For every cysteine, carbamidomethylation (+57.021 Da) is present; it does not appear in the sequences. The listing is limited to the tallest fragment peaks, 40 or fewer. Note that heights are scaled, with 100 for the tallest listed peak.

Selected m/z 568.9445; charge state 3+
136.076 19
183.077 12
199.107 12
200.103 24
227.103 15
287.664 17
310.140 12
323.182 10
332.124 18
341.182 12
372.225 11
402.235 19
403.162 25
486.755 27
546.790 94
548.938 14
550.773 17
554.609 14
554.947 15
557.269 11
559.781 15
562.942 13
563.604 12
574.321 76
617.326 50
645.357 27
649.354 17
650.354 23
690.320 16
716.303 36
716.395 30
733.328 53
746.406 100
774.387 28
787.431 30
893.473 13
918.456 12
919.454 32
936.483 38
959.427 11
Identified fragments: 287.664 y_5 2+, 323.182 y_6 2+, 341.182 int(PDK), 486.755 y_9 2+, 562.942 precursor-H2O 3+, 574.321 y_5, 645.357 y_6, 716.303 b_6-NH3, 733.328 b_6, 746.406 y_7, 774.387 y_14 2+, 959.427 b_8
Rank 1: [Carbamyl]-NGEKFNPETAPDKSK
Estimated confidence: unlikely, 35%
Measured neutral mass: 1703.812 Da

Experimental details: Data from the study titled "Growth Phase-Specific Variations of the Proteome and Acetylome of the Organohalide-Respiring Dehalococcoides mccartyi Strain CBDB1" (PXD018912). The sample comes from Dehalococcoides mccartyi CBDB1. Urea lysis with freeze/thaw and sonication, DTT/IAA, trypsin digestion, C18 desalting; acetyl-lysine peptides enriched with PTMScan antibody beads; nanoLC C18 100 min gradient, Orbitrap Fusion or Q Exactive HF, HCD data-dependent acquisition. Recorded for this sample: strain: CBDB1; material: cells; medium: carbonate-buffered synthetic medium with acetate, hydrogen and 1,2,3-trichlorobenzene. Proteins were subjected to digestion with trypsin.